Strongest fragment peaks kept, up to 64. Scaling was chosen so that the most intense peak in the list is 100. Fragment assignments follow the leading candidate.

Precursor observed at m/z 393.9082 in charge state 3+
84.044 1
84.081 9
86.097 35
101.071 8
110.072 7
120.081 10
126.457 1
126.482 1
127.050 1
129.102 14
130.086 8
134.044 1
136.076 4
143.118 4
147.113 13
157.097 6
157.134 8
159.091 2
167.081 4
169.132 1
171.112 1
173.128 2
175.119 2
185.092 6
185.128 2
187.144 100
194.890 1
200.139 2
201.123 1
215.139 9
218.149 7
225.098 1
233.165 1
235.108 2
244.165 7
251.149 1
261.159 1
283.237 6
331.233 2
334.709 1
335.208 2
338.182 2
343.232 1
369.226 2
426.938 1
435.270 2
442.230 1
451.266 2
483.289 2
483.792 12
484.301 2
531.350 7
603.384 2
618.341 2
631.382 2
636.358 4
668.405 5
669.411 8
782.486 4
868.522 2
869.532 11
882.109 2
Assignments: 147.113 y1, 218.149 y2, 331.233 y3, 531.350 y5, 668.405 y6, 334.709 y6 2+, 868.522 y8, 483.289 y9 2+, 215.139 b2, 129.102 y1-H2O, 130.086 y1-NH3, 200.139 y2-H2O, 201.123 y2-NH3, 187.144 a2, 157.097 internal PS-CO, 157.134 internal LA-CO, 167.081 internal PS-H2O, 185.092 internal PS, 185.128 internal LA, 225.098 internal HS, 251.149 internal LH, 338.182 internal SLH, 451.266 internal LHSL, 84.081 immonium K-NH3, 86.097 immonium L/I, 110.072 immonium H
Best match: TIPSLHSLLAK (0.99)
Modifications: none
Elemental formula: C54H94N14O15
Calculated monoisotopic mass: 1178.7023 Da
Precursor mass error: +0.4 ppm
Bonds covered: 7 of 10
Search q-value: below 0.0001
Protein match: Conserved oligomeric Golgi complex subunit 1 (SMACR_06692, A0A8S8ZFS6)
Protein positions: 677-687
Protein's organism: Sordaria macrospora
Observed mass: 1178.703 Da
Order not fixed by the main ion series: T1-I2, S4-L5, S7-L8

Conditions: Species sampled: Sordaria macrospora. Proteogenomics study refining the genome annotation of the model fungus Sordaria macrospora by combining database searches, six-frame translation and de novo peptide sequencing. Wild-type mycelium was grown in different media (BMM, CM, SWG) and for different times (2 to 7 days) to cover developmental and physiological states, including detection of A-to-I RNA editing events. Sample details: strain: R19027 (wild type); genotype: wild type; genome: PRJNA391581; material: mycelium; time: 7 days; medium: BMM liquid medium; method: trypsin digestion, pH 8. Enzymatic digestion was performed using trypsin.